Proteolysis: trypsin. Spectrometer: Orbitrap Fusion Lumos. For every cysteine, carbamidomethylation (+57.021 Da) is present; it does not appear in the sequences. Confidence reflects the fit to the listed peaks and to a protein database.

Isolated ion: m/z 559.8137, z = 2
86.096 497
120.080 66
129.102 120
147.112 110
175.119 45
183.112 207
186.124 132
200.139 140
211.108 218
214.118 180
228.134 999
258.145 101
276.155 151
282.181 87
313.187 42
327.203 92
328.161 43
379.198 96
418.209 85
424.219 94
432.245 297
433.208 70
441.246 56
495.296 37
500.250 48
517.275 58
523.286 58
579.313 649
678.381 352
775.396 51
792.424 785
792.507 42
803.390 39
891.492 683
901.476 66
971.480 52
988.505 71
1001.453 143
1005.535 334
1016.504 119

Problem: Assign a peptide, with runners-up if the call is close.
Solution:
- LNVNVFGVEK | near certain

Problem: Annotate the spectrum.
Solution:
m/z 147.112: y1
m/z 276.155: y2
m/z 432.245: y4
m/z 579.313: y5
m/z 678.381: y6
m/z 792.424: y7
m/z 891.492: y8
m/z 1005.535: y9
m/z 228.134: b2
m/z 327.203: b3
m/z 441.246: b4
m/z 129.102: y1-18
m/z 258.145: y2-18
m/z 775.396: y7-17
m/z 988.505: y9-17
m/z 211.108: b2-17
m/z 424.219: b4-17
m/z 523.286: b5-17
m/z 200.139: a2
m/z 186.124: internal NV-28
m/z 214.118: internal NV
m/z 313.187: internal VNV
m/z 328.161: internal NVN
m/z 418.209: internal NVFG
m/z 433.208: internal FGVE
m/z 86.096: Imm-L/I
m/z 120.080: Imm-F

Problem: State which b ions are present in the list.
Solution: b2, b3 and b4.

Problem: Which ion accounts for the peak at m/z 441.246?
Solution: The peak at m/z 441.246 is assigned to b4, which represents the first 4 residues (LNVN), charge 1+.